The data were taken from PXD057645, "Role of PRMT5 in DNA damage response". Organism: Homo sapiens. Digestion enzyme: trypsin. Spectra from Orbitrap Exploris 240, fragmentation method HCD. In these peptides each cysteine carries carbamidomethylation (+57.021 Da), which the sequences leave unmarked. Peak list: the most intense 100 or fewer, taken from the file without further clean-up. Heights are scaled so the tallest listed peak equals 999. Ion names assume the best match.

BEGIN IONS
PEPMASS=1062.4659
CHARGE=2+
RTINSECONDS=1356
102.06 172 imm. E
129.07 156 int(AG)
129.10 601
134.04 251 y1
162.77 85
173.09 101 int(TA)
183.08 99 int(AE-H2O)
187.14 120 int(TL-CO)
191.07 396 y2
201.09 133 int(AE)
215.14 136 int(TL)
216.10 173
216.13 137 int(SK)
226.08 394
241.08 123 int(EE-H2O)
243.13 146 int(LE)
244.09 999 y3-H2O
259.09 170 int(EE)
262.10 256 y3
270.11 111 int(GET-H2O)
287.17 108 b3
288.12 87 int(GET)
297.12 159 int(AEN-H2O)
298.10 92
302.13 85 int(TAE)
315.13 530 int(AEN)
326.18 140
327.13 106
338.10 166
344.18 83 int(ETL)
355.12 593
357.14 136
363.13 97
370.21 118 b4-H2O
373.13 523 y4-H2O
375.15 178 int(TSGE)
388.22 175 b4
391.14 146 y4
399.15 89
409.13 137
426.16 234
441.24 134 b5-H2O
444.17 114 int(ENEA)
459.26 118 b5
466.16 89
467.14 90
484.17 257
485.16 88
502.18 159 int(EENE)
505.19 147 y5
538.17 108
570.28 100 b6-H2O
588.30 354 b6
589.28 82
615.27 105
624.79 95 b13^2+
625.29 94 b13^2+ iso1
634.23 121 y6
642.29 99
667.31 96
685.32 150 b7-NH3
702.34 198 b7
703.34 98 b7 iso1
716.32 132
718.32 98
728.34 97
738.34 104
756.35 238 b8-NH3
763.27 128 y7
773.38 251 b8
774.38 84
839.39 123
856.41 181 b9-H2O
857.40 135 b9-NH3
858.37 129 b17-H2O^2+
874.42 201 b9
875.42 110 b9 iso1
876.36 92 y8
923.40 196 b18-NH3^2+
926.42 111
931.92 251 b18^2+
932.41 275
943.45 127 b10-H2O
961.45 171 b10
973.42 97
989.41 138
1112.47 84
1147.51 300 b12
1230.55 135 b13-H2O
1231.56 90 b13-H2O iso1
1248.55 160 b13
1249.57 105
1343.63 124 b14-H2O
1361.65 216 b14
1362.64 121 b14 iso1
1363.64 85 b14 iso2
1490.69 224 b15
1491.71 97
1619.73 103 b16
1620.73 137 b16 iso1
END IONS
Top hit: ASKTAENATSGETLEENEAGD (99%)
Chemical formula: C83H134N24O41; Precursor mass error: +1.6 ppm; Matched intensity: 67%; Cleavages seen: 17 of 20; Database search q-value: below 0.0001; Source protein: Proliferation-associated protein 2G4 (PA2G4, Q9UQ80); Residues: 374-394; Taxon: Homo sapiens; Observed mass: 2122.917 Da; Order taken from the database: A1-K3, G11-E12